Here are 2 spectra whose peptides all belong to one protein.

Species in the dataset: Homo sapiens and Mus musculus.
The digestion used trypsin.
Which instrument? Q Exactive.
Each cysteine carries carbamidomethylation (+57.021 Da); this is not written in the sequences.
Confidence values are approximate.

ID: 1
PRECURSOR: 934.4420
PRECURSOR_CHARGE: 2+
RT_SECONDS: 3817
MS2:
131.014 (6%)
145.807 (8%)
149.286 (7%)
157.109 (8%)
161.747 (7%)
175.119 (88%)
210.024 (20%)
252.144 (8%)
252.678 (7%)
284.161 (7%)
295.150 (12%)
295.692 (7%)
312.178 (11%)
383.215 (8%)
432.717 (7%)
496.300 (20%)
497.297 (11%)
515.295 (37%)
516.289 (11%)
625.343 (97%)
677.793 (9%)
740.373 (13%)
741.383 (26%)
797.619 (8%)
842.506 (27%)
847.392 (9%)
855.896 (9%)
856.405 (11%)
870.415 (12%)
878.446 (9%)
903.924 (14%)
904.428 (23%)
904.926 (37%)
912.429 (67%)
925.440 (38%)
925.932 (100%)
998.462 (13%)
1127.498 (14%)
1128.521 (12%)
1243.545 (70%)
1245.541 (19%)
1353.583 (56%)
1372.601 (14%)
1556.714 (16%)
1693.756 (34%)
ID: TSLGRPEEEEDELAHR (high, 99%)
Fragment assignments: 157.109 [y1-H2O] | 175.119 [y1] | 284.161 [b3-H2O] | 295.150 [y2-NH3] | 312.178 [y2] | 383.215 [y3] | 496.300 [y4] | 515.295 [b5] | 625.343 [y5] | 677.793 [b12-H2O²⁺] | 740.373 [y6] | 741.383 [b7] | 847.392 [b15²⁺] | 925.440 [p-H2O²⁺] | 925.932 [p-NH3²⁺] | 998.462 [y8] | 1127.498 [y9] | 1128.521 [b10] | 1243.545 [b11] | 1353.583 [y11] | 1372.601 [b12] | 1556.714 [b14] | 1693.756 [b15]

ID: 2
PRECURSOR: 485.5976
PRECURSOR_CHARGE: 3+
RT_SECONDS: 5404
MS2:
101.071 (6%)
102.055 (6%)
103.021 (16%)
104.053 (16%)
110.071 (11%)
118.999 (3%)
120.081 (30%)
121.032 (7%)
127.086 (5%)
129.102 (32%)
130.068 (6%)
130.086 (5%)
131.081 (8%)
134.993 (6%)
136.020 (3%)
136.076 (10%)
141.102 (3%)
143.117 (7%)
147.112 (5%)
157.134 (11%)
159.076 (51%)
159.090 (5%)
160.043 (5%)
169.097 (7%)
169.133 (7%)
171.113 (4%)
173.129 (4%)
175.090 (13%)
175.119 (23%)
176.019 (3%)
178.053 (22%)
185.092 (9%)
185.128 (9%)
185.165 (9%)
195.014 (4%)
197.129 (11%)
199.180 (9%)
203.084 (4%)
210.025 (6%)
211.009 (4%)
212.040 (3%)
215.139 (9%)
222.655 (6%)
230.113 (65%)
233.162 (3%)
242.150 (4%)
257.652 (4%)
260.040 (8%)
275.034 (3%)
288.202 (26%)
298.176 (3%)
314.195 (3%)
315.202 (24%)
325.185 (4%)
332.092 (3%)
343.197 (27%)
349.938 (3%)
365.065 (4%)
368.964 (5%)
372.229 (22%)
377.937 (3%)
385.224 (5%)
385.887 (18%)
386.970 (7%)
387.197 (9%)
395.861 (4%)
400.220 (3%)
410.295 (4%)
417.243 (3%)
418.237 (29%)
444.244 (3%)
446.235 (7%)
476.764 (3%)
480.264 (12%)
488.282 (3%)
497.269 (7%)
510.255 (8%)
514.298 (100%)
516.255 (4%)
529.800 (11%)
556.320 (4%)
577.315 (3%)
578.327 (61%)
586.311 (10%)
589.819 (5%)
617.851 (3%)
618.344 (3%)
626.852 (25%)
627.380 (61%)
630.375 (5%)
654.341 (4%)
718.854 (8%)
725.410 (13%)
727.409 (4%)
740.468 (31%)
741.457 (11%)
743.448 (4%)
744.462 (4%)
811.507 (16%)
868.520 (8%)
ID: MAPPVTDLGELRR (high, 99%)
Fragment assignments: 102.055 [Imm-E] | 104.053 [Imm-M] | 175.090 [a2] | 175.119 [y1] | 203.084 [b2] | 222.655 [y3²⁺] | 314.195 [y2-NH3] | 372.229 [y6²⁺] | 385.887 [y10³⁺] | 418.237 [y11³⁺] | 480.264 [y8²⁺] | 529.800 [y9²⁺] | 556.320 [y4-NH3] | 578.327 [y10²⁺] | 617.851 [y11-H2O²⁺] | 618.344 [y11-NH3²⁺] | 626.852 [y11²⁺] | 743.448 [y6]

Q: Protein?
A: Oxygen-dependent coproporphyrinogen-III oxidase, mitochondrial (CPOX, P36551, Homo sapiens).

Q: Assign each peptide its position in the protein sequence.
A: TSLGRPEEEEDELAHR (111-126), MAPPVTDLGELRR (131-143).

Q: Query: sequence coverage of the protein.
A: The covered part amounts to 29 of 454 residues (6%).